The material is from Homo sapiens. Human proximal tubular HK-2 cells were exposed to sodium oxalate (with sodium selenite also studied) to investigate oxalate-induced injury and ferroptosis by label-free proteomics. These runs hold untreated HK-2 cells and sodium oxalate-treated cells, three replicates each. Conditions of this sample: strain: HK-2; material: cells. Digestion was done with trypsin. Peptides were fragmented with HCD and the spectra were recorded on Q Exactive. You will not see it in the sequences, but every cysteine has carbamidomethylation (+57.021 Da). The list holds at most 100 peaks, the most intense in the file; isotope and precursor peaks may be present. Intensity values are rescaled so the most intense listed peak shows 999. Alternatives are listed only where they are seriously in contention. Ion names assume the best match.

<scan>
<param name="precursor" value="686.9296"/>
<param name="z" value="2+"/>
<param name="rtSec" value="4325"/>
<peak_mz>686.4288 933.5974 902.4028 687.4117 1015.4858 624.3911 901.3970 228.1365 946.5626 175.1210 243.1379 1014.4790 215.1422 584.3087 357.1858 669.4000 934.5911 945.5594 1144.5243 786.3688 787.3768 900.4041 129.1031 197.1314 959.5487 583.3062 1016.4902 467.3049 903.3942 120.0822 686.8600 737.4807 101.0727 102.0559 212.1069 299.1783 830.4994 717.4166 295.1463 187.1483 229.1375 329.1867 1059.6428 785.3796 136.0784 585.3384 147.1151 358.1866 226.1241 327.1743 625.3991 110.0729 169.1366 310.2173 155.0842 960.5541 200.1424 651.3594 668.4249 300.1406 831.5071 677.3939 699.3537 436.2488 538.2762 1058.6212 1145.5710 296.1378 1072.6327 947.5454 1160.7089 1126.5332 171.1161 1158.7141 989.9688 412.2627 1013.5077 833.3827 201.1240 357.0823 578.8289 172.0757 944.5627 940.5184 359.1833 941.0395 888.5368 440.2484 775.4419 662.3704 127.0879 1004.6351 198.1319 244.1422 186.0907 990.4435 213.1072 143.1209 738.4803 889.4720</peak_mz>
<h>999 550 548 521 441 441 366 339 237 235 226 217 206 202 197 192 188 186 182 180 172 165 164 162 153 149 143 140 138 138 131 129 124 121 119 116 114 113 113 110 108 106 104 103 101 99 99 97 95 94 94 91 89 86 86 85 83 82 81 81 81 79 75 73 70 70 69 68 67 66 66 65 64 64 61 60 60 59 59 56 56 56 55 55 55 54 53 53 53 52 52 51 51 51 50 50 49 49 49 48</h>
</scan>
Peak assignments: 175.12: y1 +R, 624.39: y6, 737.48: y7 +L, 933.60: y9 +PV, 467.30: y9²⁺, 1004.64: y10 +A, 1158.71: y12 +GP, 215.14: b2 +IT, 440.25: b5 +GPA, 197.13: b2-H2O, 187.15: a2, 412.26: a5, 625.40: y6 isotope, 738.48: y7 isotope
Shortlist:
1) ITGPAPVLPPAALR (prob. 99%)
Formula: C64H109N17O16 | Theoretical neutral mass: 1371.8238 Da | Measured neutral mass: 1371.845 Da | Order not fixed by the main ion series: I1-T2, G3-P4, P6-V7, P9-L13